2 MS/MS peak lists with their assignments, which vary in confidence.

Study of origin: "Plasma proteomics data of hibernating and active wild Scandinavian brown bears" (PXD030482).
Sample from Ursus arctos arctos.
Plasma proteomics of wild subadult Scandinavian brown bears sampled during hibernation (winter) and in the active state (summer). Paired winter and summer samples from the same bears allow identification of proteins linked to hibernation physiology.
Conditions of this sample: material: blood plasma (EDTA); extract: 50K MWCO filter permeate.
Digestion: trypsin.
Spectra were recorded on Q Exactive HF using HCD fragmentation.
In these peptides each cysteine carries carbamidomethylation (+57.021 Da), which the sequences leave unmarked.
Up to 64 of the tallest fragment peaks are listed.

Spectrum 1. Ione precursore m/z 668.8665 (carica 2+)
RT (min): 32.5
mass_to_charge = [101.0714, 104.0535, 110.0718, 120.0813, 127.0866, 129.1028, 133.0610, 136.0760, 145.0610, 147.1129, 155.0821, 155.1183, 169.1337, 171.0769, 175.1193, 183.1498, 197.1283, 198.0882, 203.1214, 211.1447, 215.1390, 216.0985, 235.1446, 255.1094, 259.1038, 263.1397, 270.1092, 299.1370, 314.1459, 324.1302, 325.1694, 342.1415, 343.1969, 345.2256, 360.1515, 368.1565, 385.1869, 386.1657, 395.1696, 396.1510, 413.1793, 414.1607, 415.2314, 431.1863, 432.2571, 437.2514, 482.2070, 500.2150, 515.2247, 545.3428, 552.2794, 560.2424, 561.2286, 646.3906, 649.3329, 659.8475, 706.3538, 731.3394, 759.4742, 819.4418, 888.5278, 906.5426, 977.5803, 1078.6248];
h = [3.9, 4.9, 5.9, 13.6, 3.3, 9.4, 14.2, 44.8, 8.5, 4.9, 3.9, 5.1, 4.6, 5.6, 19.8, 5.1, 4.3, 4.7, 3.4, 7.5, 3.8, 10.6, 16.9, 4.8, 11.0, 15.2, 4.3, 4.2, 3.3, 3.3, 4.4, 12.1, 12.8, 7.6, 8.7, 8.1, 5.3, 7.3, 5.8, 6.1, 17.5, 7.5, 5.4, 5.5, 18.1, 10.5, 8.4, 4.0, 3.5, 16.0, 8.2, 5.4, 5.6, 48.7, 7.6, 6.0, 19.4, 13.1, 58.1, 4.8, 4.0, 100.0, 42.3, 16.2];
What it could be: {"SGNTAFLTISGLR": "75%", "something else": "25%"}
What each peak is:
175.1193: y(1)
345.2256: y(3)
432.2571: y(4)
545.3428: y(5)
646.3906: y(6)
759.4742: y(7)
906.5426: y(8)
977.5803: y(9)
1078.6248: y(10)
145.0610: b(2)
259.1038: b(3)
360.1515: b(4)
431.1863: b(5)
415.2314: y(4)-NH3
888.5278: y(8)-H2O
342.1415: b(4)-H2O
413.1793: b(5)-H2O
414.1607: b(5)-NH3
560.2424: b(6)-H2O
561.2286: b(6)-NH3
197.1283: int(LT-H2O)
198.0882: int(NT-H2O)
215.1390: int(LT)
216.0985: int(NT)
120.0813: Imm-F

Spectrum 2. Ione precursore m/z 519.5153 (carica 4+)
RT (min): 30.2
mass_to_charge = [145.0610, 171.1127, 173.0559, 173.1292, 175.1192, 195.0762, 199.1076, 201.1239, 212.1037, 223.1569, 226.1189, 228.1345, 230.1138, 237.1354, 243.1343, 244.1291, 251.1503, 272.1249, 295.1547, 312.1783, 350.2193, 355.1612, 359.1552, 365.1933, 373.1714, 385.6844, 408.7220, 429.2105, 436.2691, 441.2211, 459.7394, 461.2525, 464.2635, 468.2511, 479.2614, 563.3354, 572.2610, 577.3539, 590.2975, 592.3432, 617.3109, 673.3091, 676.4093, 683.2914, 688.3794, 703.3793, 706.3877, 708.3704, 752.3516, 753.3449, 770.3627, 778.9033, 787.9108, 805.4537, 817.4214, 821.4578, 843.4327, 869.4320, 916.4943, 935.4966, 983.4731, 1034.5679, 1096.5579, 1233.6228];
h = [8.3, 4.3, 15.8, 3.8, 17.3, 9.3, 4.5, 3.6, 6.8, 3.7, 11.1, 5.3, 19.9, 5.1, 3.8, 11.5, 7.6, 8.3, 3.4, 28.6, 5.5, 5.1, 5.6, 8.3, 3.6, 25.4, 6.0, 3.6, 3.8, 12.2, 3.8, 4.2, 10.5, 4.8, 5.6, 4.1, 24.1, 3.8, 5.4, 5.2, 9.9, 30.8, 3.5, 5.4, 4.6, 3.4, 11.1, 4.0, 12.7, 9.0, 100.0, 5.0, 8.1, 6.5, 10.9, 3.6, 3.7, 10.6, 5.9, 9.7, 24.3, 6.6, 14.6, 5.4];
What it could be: {"DGVTQELVHLNVPTMEHR": "75%", "something else": "25%"}
What each peak is:
175.1192: y(1)
312.1783: y(2)
441.2211: y(3)
572.2610: y(4)
673.3091: y(5)
770.3627: y(6)
385.6844: y(6)²⁺
869.4320: y(7)
983.4731: y(8)
1096.5579: y(9)
1233.6228: y(10)
617.3109: y(10)²⁺
787.9108: y(13)²⁺
173.0559: b(2)
272.1249: b(3)
373.1714: b(4)
295.1547: y(2)-NH3
752.3516: y(6)-H2O
778.9033: y(13)-H2O²⁺
843.4327: y(14)-NH3²⁺
355.1612: b(4)-H2O
145.0610: a(2)
244.1291: a(3)
171.1127: int(PT-CO)
173.1292: int(VT-CO)
199.1076: int(PT)
201.1239: int(VT)
212.1037: int(TQ-H2O)
223.1569: int(HL-CO)
228.1345: int(LN)
230.1138: int(TQ)
237.1354: int(VH)
243.1343: int(EL)
251.1503: int(HL)
350.2193: int(LVH)
359.1552: int(TQE)
365.1933: int(HLN)
464.2635: int(VHLN)
479.2614: int(ELVH)